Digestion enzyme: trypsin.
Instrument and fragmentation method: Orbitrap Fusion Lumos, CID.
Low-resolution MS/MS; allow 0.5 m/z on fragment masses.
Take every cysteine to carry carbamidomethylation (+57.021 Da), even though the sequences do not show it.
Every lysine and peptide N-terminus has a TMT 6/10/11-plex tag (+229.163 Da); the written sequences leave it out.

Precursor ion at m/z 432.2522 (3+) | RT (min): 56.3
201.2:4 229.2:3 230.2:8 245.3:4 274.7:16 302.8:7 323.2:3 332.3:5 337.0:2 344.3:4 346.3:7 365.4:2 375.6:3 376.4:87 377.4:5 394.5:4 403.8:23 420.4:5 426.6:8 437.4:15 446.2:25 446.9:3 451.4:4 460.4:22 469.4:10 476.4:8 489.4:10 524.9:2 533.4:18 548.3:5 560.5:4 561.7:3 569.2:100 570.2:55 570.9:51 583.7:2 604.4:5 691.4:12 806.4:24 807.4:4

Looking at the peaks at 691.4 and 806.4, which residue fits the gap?
Between the peaks lies a gap of 115.0, matching aspartate (D), for which the residue mass is 115.0.

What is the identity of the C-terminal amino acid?
K, lysine.

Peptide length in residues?
Number of residues: 7.

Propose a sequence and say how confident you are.
FEQGDIK [95%]

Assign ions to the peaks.
y2++ (245.3) | y3++ (302.8) | b4++ (346.3) | y1 (376.4) | b5++ (403.8) | y2 (489.4) | y3 (604.4) | b4 (691.4) | b5 (806.4) | b5 iso1 (807.4)

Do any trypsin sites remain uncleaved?
None.

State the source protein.
E3 ubiquitin-protein ligase RNF216 (RNF216, Q9NWF9), residues 442 to 448.

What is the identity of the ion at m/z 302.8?
Peak at m/z 302.8, assigned y3++: the last 3 residues (DIK), charge 2+.

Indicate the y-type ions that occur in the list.
y1, y2 and y3.